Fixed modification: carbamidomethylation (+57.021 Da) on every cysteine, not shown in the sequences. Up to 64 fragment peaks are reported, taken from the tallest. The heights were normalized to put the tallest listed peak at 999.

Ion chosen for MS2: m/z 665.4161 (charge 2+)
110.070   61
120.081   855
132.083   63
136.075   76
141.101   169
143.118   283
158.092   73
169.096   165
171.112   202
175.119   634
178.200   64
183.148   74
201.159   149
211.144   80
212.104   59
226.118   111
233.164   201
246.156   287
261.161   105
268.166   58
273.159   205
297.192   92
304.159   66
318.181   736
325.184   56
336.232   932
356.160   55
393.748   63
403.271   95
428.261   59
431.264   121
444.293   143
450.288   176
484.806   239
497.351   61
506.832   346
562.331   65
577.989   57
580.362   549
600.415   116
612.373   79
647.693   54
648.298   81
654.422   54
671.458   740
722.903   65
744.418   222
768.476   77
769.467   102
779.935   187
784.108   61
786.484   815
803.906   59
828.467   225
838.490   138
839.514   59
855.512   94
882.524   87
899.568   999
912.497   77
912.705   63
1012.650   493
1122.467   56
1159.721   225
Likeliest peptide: GLFIIDAK(me2)GVLR, 90%
Chemical formula: C63H108N16O15; Error: -0.3 ppm; Bond coverage: 8 of 11; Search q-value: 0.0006; Protein: Peroxiredoxin-2 (Prdx2, Q61171); Position in protein: 128-139; Order not fixed by the main ion series: G1-L2, G9-L11
Assignments:
  899.568 y8
  336.232 y6^2
  120.081 immonium F
  786.484 y7
  671.458 y6
  318.181 b3
  175.119 y1
  580.362 y10^2
  1012.650 y9
  506.832 y9^2
  143.118 a2
  1159.721 y10
  171.112 b2
  233.164 LF-CO internal
  450.288 y8^2
  444.293 y4
  431.264 b4
  600.415 y5
  261.161 LF internal
  769.467 y7-NH3
  403.271 a4
  768.476 y7-H2O
  158.092 y1-NH3
  393.748 y7^2
  654.422 y6-NH3

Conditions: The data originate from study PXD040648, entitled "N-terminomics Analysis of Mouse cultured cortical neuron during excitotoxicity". This sample is of Mus musculus origin. Conditions of this sample: strain: C57BL/6; material: primary cortical neurons (embryonic, 7 days in vitro); medium: neurobasal medium with B27; extract: N-terminal peptide enrichment (TAILS); fraction: fraction 2. Digestion: trypsin. Instrument: LTQ Orbitrap, HCD.